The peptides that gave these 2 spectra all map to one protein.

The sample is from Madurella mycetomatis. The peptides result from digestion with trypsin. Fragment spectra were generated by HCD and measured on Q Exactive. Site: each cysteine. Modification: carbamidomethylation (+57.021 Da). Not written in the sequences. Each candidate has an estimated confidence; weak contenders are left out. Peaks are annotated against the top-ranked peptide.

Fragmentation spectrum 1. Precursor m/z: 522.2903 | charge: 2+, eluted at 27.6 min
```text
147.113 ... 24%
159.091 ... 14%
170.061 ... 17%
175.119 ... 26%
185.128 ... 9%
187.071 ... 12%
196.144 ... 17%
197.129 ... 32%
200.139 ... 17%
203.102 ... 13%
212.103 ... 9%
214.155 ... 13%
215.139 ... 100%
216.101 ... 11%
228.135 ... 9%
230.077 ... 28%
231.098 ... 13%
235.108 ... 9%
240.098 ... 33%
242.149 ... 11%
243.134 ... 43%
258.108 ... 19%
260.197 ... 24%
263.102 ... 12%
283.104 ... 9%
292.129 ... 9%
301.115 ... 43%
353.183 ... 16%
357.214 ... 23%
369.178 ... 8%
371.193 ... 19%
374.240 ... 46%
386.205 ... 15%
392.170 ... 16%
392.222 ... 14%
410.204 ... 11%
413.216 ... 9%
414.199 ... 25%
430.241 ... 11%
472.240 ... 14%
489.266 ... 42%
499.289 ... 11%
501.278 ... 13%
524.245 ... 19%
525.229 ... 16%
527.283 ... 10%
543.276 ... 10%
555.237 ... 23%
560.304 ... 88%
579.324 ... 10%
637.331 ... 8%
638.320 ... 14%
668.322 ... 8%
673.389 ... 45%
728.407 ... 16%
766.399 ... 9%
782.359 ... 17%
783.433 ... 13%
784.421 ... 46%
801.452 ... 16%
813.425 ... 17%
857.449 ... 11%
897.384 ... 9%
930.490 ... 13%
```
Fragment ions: 147.113 y(1) +K, 260.197 y(2) +L, 374.240 y(3) +N, 489.266 y(4) +D, 560.304 y(5) +A, 673.389 y(6) +L, 801.452 y(7) +Q, 930.490 y(8) +E, 243.134 b(2) +IE, 371.193 b(3) +Q, 357.214 y(3)-NH3, 472.240 y(4)-NH3, 543.276 y(5)-NH3, 783.433 y(7)-H2O, 784.421 y(7)-NH3, 392.222 y(7)-H2O 2+, 353.183 b(3)-H2O, 215.139 a(2), 185.128 internal LA, 187.071 internal AD, 200.139 internal NL-CO, 214.155 internal QL-CO, 228.135 internal NL, 230.077 internal DN, 240.098 internal EQ-H2O, 242.149 internal QL, 258.108 internal EQ, 301.115 internal ADN, 414.199 internal LADN
Rank 1: IEQLADNLK (99%)

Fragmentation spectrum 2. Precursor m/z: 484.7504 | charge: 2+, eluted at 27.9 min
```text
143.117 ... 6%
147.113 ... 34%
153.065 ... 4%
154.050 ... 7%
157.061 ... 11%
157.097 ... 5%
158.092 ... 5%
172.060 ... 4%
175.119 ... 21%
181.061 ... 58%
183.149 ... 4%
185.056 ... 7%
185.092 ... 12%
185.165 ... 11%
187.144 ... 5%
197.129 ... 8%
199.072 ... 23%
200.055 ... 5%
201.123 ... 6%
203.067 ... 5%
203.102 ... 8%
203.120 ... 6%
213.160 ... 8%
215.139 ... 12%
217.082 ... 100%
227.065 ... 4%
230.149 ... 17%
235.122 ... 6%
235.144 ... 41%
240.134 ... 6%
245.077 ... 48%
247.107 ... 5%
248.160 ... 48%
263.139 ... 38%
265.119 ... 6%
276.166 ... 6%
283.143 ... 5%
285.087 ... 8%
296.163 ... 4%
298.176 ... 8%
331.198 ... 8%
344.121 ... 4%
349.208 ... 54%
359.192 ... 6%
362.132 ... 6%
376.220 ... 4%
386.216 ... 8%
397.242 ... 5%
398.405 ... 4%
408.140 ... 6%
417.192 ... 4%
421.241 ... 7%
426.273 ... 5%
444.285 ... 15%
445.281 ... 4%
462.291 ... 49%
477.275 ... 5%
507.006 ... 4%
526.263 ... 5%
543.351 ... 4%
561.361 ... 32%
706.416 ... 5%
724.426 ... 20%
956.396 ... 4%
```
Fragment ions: 147.113 y(1) +K, 248.160 y(2) +T, 349.208 y(3) +T, 462.291 y(4) +L, 561.361 y(5) +V, 724.426 y(6) +Y, 245.077 b(2) +DE, 408.140 b(3) +Y, 230.149 y(2)-H2O, 331.198 y(3)-H2O, 444.285 y(4)-H2O, 543.351 y(5)-H2O, 706.416 y(6)-H2O, 227.065 b(2)-H2O, 217.082 a(2), 185.092 internal TT-H2O, 185.165 internal VL-CO, 187.144 internal LT-CO, 197.129 internal LT-H2O, 203.102 internal TT, 213.160 internal VL, 215.139 internal LT, 235.144 internal YV-CO, 263.139 internal YV, 376.220 internal YVL
Rank 1: DEYVLTTK (99%)

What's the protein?
Voltage-gated potassium channel subunit beta (MMYC01_203403, A0A175WAC4).

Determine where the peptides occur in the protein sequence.
DEYVLTTK (90-97), IEQLADNLK (311-319).

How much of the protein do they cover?
Of the 353 residues in the protein, the peptides cover 17, or 5%.